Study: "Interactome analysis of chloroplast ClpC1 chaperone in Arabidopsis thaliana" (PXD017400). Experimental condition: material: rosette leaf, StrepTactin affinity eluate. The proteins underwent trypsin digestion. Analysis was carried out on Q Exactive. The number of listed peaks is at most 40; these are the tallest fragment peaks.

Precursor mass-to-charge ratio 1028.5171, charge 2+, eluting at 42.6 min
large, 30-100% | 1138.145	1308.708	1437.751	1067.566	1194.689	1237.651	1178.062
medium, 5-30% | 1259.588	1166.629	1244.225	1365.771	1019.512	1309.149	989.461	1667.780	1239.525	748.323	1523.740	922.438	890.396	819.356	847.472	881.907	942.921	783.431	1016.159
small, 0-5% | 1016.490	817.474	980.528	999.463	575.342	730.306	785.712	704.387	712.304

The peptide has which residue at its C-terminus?
K (lysine).

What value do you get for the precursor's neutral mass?
2055.020 Da. Working: subtract the proton mass 1.00728 from the m/z, then multiply by 2.

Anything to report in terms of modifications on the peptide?
Yes. On the peptide: cyclisation to pyroglutamate on the N-terminus.

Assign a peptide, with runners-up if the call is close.
[-17.0265]-QYSEKEAAVSYLESVIEK
Estimated probability: 0.99
Next best: -

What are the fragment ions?
1308.708: y12 | 1437.751: y13 | 1067.566: y9 | 1237.651: y11 | 1166.629: y10 | 1019.512: p-H2O++ | 989.461: b9 | 1667.780: b15 | 748.323: b6 | 890.396: b8 | 819.356: b7 | 783.431: y14++ | 817.474: y7 | 980.528: y8 | 575.342: y5 | 730.306: b6-H2O | 704.387: y6

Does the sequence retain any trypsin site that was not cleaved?
1, on the C-terminal side of K5.

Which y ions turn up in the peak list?
y5, y6, y7, y8, y9, y10, y11, y12, y13 and y14.

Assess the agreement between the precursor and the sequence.
Calculation gives m/z 1028.5097, hence an error of +7.2 ppm.